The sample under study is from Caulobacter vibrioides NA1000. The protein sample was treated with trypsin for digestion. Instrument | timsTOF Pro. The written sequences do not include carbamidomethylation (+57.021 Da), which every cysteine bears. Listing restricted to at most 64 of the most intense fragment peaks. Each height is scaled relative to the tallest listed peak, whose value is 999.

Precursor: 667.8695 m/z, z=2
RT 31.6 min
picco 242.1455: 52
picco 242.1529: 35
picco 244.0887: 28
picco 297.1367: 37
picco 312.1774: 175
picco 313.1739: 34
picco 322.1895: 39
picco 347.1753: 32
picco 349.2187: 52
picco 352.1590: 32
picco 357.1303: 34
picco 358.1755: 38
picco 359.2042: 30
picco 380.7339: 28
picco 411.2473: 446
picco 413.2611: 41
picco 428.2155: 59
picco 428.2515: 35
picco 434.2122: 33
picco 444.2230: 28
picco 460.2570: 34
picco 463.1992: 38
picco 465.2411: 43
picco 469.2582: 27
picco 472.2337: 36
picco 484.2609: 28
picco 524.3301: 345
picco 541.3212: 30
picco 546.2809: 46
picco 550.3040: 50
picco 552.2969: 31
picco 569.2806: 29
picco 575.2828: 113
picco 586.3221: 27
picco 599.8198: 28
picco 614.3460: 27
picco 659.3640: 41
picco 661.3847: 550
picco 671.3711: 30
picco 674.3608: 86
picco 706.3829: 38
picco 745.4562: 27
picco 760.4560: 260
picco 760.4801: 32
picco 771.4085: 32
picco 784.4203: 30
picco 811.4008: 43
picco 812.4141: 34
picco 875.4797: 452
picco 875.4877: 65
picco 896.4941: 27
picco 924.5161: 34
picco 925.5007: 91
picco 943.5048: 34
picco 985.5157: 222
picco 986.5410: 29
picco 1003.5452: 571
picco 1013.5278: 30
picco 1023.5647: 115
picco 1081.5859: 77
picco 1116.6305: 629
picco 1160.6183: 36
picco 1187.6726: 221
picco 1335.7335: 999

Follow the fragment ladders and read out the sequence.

Precursor m/z 667.8695 at 2+ works out to 1333.724 Da neutral mass.

The y series is read from the C-terminus and starts from water plus a proton (19.018):
y2 312.1774: +293.1596 = a gap that may be H + R (this step gives no order)
y3 411.2473: +99.0699 = V
y4 524.3301: +113.0828 = L/I
y5 661.3847: +137.0546 = H
y6 760.4560: +99.0713 = V
y7 875.4877: +115.0317 = D
y8 1003.5452: +128.0575 = Q
y9 1116.6305: +113.0853 = L/I
y10 1187.6726: +71.0421 = A
From the final y ion to the whole peptide (MH+): 147.06 = F

b series from the N-terminal end, starting value H+ (1.007):
b? 460.2570: +459.2497 = an unassigned stretch
b? 575.2828: +115.0258 = D
b? 674.3608: +99.0780 = V
b? 811.4008: +137.0400 = H
b? 1023.5647: +212.1639 = a gap that may be L/I + V (this step gives no order)
b? 1160.6183: +137.0536 = H
Final b -> MH+ less water: 156.10 = R

The sequence assigned to this spectrum is FALQDVHIVHR, and its computed mass is 1333.726 Da. These steps cannot tell L from I.

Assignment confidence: high, 99%
Ions assigned: 1116.63 = y9; 1003.55 = y8; 661.38 = y5; 411.25 = y3; 524.33 = y4; 760.46 = y6; 1187.67 = y10; 312.18 = y2; 1023.56 = b9; 575.28 = b5; 674.36 = b6; 875.49 = y7; 428.22 = int. ALQD; 550.30 = y9-NH3^2+; 811.40 = b7; 659.36 = parent-NH3^2+; 1160.62 = b10; 242.15 = int. LQ; 460.26 = b4; 380.73 = y6^2+